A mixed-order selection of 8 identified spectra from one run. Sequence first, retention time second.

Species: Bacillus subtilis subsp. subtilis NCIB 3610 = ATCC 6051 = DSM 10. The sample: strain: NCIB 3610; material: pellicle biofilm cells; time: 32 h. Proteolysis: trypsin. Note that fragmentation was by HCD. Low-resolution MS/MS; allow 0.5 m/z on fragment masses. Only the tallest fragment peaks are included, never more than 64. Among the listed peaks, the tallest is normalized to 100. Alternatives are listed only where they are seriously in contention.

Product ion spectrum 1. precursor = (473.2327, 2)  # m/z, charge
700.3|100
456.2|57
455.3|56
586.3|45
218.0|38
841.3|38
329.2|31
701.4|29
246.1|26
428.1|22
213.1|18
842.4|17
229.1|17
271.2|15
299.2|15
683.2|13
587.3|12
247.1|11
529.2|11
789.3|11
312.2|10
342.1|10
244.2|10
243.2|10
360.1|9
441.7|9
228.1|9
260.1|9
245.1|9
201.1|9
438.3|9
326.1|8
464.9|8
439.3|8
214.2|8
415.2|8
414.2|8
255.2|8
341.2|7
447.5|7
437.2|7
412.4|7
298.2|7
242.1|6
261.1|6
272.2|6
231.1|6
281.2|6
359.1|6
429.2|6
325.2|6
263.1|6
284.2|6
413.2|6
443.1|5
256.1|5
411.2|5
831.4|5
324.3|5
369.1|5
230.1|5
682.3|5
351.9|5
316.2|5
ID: NMNGTVGPR
Est. probability: 99%
Explained peaks:
700.3|100 "y7"
456.2|57 "?"
455.3|56 "?"
586.3|45 "y6"
218.0|38 "a2"
841.3|38 "?"
329.2|31 "y3"
701.4|29 "y7 M+1"
246.1|26 "b2"
428.1|22 "y4"
213.1|18 "?"
842.4|17 "?"
229.1|17 "?"
271.2|15 "?"
299.2|15 "?"
683.2|13 "?"
587.3|12 "y6 M+1"
247.1|11 "?"
529.2|11 "y5"
789.3|11 "?"
312.2|10 "y3-17"
342.1|10 "?"
244.2|10 "?"
243.2|10 "?"
360.1|9 "b3"
441.7|9 "?"
228.1|9 "b2-18"
260.1|9 "?"
245.1|9 "?"
201.1|9 "?"
438.3|9 "?"
326.1|8 "?"
464.9|8 "?"
439.3|8 "?"
214.2|8 "?"
415.2|8 "?"
414.2|8 "?"
255.2|8 "y2-17"
341.2|7 "?"
447.5|7 "?"
437.2|7 "?"
412.4|7 "?"
298.2|7 "?"
242.1|6 "?"
261.1|6 "?"
272.2|6 "?"
231.1|6 "?"
281.2|6 "?"
359.1|6 "?"
429.2|6 "y4 M+1"
325.2|6 "?"
263.1|6 "?"
284.2|6 "?"
413.2|6 "?"
443.1|5 "?"
256.1|5 "?"
411.2|5 "y4-17"
831.4|5 "y8"
324.3|5 "?"
369.1|5 "?"
230.1|5 "?"
682.3|5 "y7-18"
351.9|5 "?"
316.2|5 "?"
Recorded at 18.4 min

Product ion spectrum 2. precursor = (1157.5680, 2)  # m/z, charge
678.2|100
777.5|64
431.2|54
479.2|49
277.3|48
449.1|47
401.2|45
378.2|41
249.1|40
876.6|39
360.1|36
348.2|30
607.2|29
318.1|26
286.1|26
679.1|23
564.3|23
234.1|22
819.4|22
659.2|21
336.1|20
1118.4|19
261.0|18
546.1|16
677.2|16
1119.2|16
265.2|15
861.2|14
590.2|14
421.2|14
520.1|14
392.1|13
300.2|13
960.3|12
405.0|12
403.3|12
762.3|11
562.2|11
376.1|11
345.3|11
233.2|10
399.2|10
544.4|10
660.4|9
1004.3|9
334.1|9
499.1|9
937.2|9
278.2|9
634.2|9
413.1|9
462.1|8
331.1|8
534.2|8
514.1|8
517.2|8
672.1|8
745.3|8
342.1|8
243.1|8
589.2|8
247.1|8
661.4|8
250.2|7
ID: IYTALDPYMQNQVVAQMNSK
Est. probability: 99%
Explained peaks:
678.2|100 "y6"
777.5|64 "y7"
431.2|54 "b4-18"
479.2|49 "y4"
277.3|48 "b2"
449.1|47 "b4"
401.2|45 "?"
378.2|41 "b3"
249.1|40 "a2"
876.6|39 "y8"
360.1|36 "b3-18"
348.2|30 "y3"
607.2|29 "y5"
318.1|26 "?"
286.1|26 "?"
679.1|23 "y6 M+1"
564.3|23 "?"
234.1|22 "y2"
819.4|22 "y14^2"
659.2|21 "b6-18"
336.1|20 "?"
1118.4|19 "y10"
261.0|18 "?"
546.1|16 "?"
677.2|16 "b6"
1119.2|16 "y10 M+1"
265.2|15 "?"
861.2|14 "?"
590.2|14 "y5-17"
421.2|14 "a4"
520.1|14 "?"
392.1|13 "?"
300.2|13 "?"
960.3|12 "?"
405.0|12 "?"
403.3|12 "?"
762.3|11 "?"
562.2|11 "b5"
376.1|11 "?"
345.3|11 "?"
233.2|10 "?"
399.2|10 "?"
544.4|10 "b5-18"
660.4|9 "b6-18 M+1"
1004.3|9 "y9"
334.1|9 "?"
499.1|9 "?"
937.2|9 "b8"
278.2|9 "?"
634.2|9 "?"
413.1|9 "?"
462.1|8 "y4-17"
331.1|8 "y3-17"
534.2|8 "a5"
514.1|8 "?"
517.2|8 "?"
672.1|8 "?"
745.3|8 "?"
342.1|8 "?"
243.1|8 "?"
589.2|8 "y5-18"
247.1|8 "?"
661.4|8 "?"
250.2|7 "?"
Recorded at 47.8 min

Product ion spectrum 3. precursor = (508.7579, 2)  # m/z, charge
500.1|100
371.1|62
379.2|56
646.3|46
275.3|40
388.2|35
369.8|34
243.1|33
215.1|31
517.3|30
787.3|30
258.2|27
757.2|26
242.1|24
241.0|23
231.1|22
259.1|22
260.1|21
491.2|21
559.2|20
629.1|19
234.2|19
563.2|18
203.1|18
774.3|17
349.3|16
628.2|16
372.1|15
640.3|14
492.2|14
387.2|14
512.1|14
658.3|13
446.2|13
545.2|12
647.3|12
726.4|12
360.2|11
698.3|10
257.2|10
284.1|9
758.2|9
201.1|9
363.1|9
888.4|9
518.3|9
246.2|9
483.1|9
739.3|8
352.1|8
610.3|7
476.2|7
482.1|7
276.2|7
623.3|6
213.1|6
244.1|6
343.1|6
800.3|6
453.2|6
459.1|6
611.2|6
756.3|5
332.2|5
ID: [Gln->pyro-Glu]-QMQEELKK
Est. probability: 99%
Explained peaks:
500.1|100 "?"
371.1|62 "b3"
379.2|56 "?"
646.3|46 "y5"
275.3|40 "y2"
388.2|35 "y3"
369.8|34 "?"
243.1|33 "b2"
215.1|31 "a2"
517.3|30 "y4"
787.3|30 "?"
258.2|27 "y2-17"
757.2|26 "?"
242.1|24 "?"
241.0|23 "?"
231.1|22 "?"
259.1|22 "?"
260.1|21 "?"
491.2|21 "?"
559.2|20 "?"
629.1|19 "b5"
234.2|19 "?"
563.2|18 "?"
203.1|18 "?"
774.3|17 "y6"
349.3|16 "?"
628.2|16 "?"
372.1|15 "b3 M+1"
640.3|14 "?"
492.2|14 "?"
387.2|14 "?"
512.1|14 "?"
658.3|13 "?"
446.2|13 "?"
545.2|12 "?"
647.3|12 "y5 M+1"
726.4|12 "?"
360.2|11 "?"
698.3|10 "?"
257.2|10 "y2-18"
284.1|9 "?"
758.2|9 "?"
201.1|9 "?"
363.1|9 "?"
888.4|9 "y7-17"
518.3|9 "y4 M+1"
246.2|9 "?"
483.1|9 "b4-17"
739.3|8 "?"
352.1|8 "?"
610.3|7 "?"
476.2|7 "?"
482.1|7 "b4-18"
276.2|7 "?"
623.3|6 "?"
213.1|6 "?"
244.1|6 "?"
343.1|6 "a3"
800.3|6 "?"
453.2|6 "y7^2"
459.1|6 "?"
611.2|6 "?"
756.3|5 "y6-18"
332.2|5 "?"
Recorded at 23.1 min

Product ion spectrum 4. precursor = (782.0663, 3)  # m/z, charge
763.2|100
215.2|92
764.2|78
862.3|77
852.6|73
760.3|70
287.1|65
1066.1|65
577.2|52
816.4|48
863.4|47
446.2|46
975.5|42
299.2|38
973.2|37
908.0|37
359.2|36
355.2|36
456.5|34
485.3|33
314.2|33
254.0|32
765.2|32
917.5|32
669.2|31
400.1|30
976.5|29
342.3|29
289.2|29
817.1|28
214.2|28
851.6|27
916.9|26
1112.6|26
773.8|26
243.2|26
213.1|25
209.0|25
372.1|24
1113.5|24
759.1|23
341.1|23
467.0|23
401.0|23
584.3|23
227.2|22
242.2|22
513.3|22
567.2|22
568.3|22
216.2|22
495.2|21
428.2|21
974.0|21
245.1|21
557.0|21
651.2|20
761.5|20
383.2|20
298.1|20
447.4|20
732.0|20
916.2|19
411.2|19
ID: ITGQLEALGSFDHIVWMSPSR
Est. probability: 99%
Explained peaks:
763.2|100 "y6"
215.2|92 "b2"
764.2|78 "?"
862.3|77 "y7"
852.6|73 "?"
760.3|70 "y13^2"
287.1|65 "?"
1066.1|65 "?"
577.2|52 "y5"
816.4|48 "y14^2"
863.4|47 "y7 M+1"
446.2|46 "y4"
975.5|42 "y8"
299.2|38 "?"
973.2|37 "y17^2"
908.0|37 "?"
359.2|36 "y3"
355.2|36 "?"
456.5|34 "?"
485.3|33 "?"
314.2|33 "?"
254.0|32 "?"
765.2|32 "?"
917.5|32 "?"
669.2|31 "?"
400.1|30 "b4"
976.5|29 "y8 M+1"
342.3|29 "?"
289.2|29 "y5^2"
817.1|28 "?"
214.2|28 "?"
851.6|27 "?"
916.9|26 "y16^2"
1112.6|26 "y9"
773.8|26 "?"
243.2|26 "?"
213.1|25 "?"
209.0|25 "?"
372.1|24 "?"
1113.5|24 "?"
759.1|23 "?"
341.1|23 "y3-18"
467.0|23 "?"
401.0|23 "?"
584.3|23 "?"
227.2|22 "?"
242.2|22 "?"
513.3|22 "b5"
567.2|22 "?"
568.3|22 "?"
216.2|22 "?"
495.2|21 "b5-18"
428.2|21 "y4-18"
974.0|21 "?"
245.1|21 "y2-17"
557.0|21 "y9^2"
651.2|20 "?"
761.5|20 "?"
383.2|20 "b4-17"
298.1|20 "?"
447.4|20 "?"
732.0|20 "?"
916.2|19 "?"
411.2|19 "?"
Recorded at 56.8 min

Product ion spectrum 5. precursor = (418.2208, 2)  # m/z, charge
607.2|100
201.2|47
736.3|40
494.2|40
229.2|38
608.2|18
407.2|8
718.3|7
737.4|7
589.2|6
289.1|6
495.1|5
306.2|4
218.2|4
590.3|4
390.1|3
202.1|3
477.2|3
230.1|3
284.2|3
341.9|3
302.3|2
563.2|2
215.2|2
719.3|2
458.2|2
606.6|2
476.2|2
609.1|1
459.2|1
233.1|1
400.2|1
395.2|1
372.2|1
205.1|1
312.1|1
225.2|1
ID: VELSTMR
Est. probability: 99%
Explained peaks:
607.2|100 "y5"
201.2|47 "a2"
736.3|40 "y6"
494.2|40 "y4"
229.2|38 "b2"
608.2|18 "y5 M+1"
407.2|8 "y3"
718.3|7 "y6-18"
737.4|7 "y6 M+1"
589.2|6 "y5-18"
289.1|6 "y2-17"
495.1|5 "y4 M+1"
306.2|4 "y2"
218.2|4 "?"
590.3|4 "?"
390.1|3 "y3-17"
202.1|3 "?"
477.2|3 "y4-17"
230.1|3 "?"
284.2|3 "?"
341.9|3 "?"
302.3|2 "?"
563.2|2 "?"
215.2|2 "?"
719.3|2 "?"
458.2|2 "?"
606.6|2 "?"
476.2|2 "?"
609.1|1 "?"
459.2|1 "?"
233.1|1 "?"
400.2|1 "?"
395.2|1 "?"
372.2|1 "?"
205.1|1 "?"
312.1|1 "?"
225.2|1 "?"
Recorded at 25.1 min

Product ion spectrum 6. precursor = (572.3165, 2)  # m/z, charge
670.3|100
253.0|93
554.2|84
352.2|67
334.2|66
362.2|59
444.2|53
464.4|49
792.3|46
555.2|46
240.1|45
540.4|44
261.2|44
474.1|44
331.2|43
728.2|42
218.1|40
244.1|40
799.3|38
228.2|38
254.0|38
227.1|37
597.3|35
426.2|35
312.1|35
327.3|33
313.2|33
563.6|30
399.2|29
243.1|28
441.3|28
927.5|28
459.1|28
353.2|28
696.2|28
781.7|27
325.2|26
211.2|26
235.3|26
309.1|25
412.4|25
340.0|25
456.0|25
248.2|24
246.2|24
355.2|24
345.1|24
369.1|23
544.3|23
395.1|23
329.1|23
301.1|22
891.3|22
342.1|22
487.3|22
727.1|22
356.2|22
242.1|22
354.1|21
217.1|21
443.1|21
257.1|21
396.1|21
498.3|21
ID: SEKEPELLAK
Est. probability: 99%
Explained peaks:
670.3|100 "y6"
253.0|93 "?"
554.2|84 "?"
352.2|67 "?"
334.2|66 "?"
362.2|59 "?"
444.2|53 "y4"
464.4|49 "y8^2"
792.3|46 "?"
555.2|46 "?"
240.1|45 "?"
540.4|44 "?"
261.2|44 "?"
474.1|44 "b4"
331.2|43 "y3"
728.2|42 "?"
218.1|40 "y2"
244.1|40 "?"
799.3|38 "y7"
228.2|38 "?"
254.0|38 "?"
227.1|37 "?"
597.3|35 "?"
426.2|35 "?"
312.1|35 "?"
327.3|33 "?"
313.2|33 "?"
563.6|30 "?"
399.2|29 "?"
243.1|28 "?"
441.3|28 "?"
927.5|28 "y8"
459.1|28 "?"
353.2|28 "?"
696.2|28 "?"
781.7|27 "?"
325.2|26 "?"
211.2|26 "?"
235.3|26 "?"
309.1|25 "?"
412.4|25 "?"
340.0|25 "?"
456.0|25 "?"
248.2|24 "?"
246.2|24 "?"
355.2|24 "?"
345.1|24 "b3"
369.1|23 "?"
544.3|23 "?"
395.1|23 "?"
329.1|23 "?"
301.1|22 "?"
891.3|22 "?"
342.1|22 "?"
487.3|22 "?"
727.1|22 "?"
356.2|22 "?"
242.1|22 "?"
354.1|21 "?"
217.1|21 "b2"
443.1|21 "?"
257.1|21 "?"
396.1|21 "?"
498.3|21 "?"
Recorded at 24.2 min

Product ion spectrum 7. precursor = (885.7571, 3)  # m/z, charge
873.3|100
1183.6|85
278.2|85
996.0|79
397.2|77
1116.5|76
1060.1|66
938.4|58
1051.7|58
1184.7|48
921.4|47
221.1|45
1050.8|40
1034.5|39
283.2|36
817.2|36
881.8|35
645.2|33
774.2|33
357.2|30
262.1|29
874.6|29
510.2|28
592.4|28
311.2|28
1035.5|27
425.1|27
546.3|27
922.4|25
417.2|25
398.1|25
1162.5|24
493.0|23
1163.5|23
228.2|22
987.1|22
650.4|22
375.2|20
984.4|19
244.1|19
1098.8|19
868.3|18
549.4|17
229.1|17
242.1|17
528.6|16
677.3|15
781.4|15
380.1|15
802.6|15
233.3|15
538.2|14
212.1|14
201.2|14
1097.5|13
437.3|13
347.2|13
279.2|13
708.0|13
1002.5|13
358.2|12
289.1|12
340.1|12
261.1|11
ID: YGGFLQDIEAFDHQLFEVEQNR
Est. probability: 99%
Explained peaks:
873.3|100 "?"
1183.6|85 "?"
278.2|85 "b3"
996.0|79 "?"
397.2|77 "?"
1116.5|76 "y18^2"
1060.1|66 "?"
938.4|58 "y15^2"
1051.7|58 "?"
1184.7|48 "?"
921.4|47 "y7"
221.1|45 "b2"
1050.8|40 "?"
1034.5|39 "y8"
283.2|36 "?"
817.2|36 "y13^2"
881.8|35 "y14^2"
645.2|33 "y5"
774.2|33 "y6"
357.2|30 "?"
262.1|29 "?"
874.6|29 "?"
510.2|28 "a5"
592.4|28 "?"
311.2|28 "?"
1035.5|27 "y8 M+1"
425.1|27 "b4"
546.3|27 "y4"
922.4|25 "y7 M+1"
417.2|25 "y3"
398.1|25 "?"
1162.5|24 "y9"
493.0|23 "?"
1163.5|23 "?"
228.2|22 "?"
987.1|22 "?"
650.4|22 "y10^2"
375.2|20 "?"
984.4|19 "?"
244.1|19 "?"
1098.8|19 "?"
868.3|18 "b15^2"
549.4|17 "?"
229.1|17 "?"
242.1|17 "?"
528.6|16 "?"
677.3|15 "?"
781.4|15 "y12^2 or b7"
380.1|15 "?"
802.6|15 "b14-18^2"
233.3|15 "?"
538.2|14 "b5"
212.1|14 "?"
201.2|14 "?"
1097.5|13 "?"
437.3|13 "?"
347.2|13 "?"
279.2|13 "?"
708.0|13 "y11^2"
1002.5|13 "?"
358.2|12 "?"
289.1|12 "y2"
340.1|12 "?"
261.1|11 "?"
Recorded at 66.7 min

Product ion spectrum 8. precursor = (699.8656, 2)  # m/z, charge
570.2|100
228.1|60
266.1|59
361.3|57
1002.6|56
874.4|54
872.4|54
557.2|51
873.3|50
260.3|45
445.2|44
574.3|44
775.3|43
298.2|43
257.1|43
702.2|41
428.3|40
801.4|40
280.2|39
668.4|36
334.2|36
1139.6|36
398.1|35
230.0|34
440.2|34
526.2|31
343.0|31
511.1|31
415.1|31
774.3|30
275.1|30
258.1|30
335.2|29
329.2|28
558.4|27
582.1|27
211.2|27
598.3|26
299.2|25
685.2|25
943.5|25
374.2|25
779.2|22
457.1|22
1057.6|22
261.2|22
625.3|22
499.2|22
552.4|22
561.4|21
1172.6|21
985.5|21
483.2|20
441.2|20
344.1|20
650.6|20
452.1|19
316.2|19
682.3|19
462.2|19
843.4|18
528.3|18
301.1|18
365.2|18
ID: LM[Oxidation]HQVGC[Carbamidomethyl]PVTIK
Est. probability: 99%
Explained peaks:
570.2|100 "y10^2 or b10^2"
228.1|60 "?"
266.1|59 "?"
361.3|57 "y3"
1002.6|56 "?"
874.4|54 "?"
872.4|54 "?"
557.2|51 "y5"
873.3|50 "?"
260.3|45 "y2"
445.2|44 "?"
574.3|44 "?"
775.3|43 "?"
298.2|43 "?"
257.1|43 "?"
702.2|41 "?"
428.3|40 "?"
801.4|40 "?"
280.2|39 "?"
668.4|36 "?"
334.2|36 "?"
1139.6|36 "b10"
398.1|35 "b3"
230.0|34 "?"
440.2|34 "?"
526.2|31 "b4"
343.0|31 "?"
511.1|31 "?"
415.1|31 "?"
774.3|30 "y7"
275.1|30 "?"
258.1|30 "?"
335.2|29 "?"
329.2|28 "?"
558.4|27 "?"
582.1|27 "?"
211.2|27 "?"
598.3|26 "?"
299.2|25 "?"
685.2|25 "?"
943.5|25 "?"
374.2|25 "?"
779.2|22 "?"
457.1|22 "?"
1057.6|22 "?"
261.2|22 "?"
625.3|22 "b5"
499.2|22 "?"
552.4|22 "?"
561.4|21 "?"
1172.6|21 "?"
985.5|21 "?"
483.2|20 "?"
441.2|20 "?"
344.1|20 "?"
650.6|20 "?"
452.1|19 "?"
316.2|19 "?"
682.3|19 "b6"
462.2|19 "?"
843.4|18 "?"
528.3|18 "?"
301.1|18 "?"
365.2|18 "?"
Recorded at 25.7 min